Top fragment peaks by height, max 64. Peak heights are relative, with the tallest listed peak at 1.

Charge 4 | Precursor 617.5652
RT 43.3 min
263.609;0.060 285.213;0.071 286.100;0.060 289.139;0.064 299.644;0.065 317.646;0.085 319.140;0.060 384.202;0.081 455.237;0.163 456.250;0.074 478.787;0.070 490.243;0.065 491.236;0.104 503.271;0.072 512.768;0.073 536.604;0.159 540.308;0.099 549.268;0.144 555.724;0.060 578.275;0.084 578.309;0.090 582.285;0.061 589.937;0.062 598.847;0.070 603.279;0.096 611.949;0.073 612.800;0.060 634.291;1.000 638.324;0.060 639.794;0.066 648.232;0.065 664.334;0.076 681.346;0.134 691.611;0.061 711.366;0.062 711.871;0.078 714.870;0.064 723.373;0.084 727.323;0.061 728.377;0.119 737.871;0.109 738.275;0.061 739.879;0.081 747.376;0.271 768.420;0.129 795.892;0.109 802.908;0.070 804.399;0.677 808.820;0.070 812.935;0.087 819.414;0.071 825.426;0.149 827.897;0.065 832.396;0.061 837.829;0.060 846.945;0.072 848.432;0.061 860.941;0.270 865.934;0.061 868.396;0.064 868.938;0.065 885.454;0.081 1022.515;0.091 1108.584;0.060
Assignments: 490.243 -> y3 +WER | 289.139 -> y4^2 +S | 634.291 -> y5 +G | 317.646 -> y5^2 | 747.376 -> y6 +L | 384.202 -> b3 +VFH | 455.237 -> b4 +A | 739.879 -> b13^2 | 804.399 -> b14^2 +E | 536.604 -> b14^3 | 860.941 -> b15^2 +L | 681.346 -> b6-H2O
Peptide: VFHAPFLDIHPGFELLGSWER [90%]
PTMs: none; Monoisotopic mass: 2466.2485 Da; Matched intensity: 43%; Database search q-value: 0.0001; Measured neutral mass: 2466.232 Da; Order not fixed by the main ion series: V1-H3, P5-F13, W19-R21

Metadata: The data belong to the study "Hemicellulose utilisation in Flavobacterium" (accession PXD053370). The specimen is from Flavobacterium sp. F52. Conditions of this sample: strain: DSM2064 (UW101); material: whole cells; medium: minimal A medium with glucose. Proteins were cut into peptides with trypsin. Instrument: Orbitrap Fusion.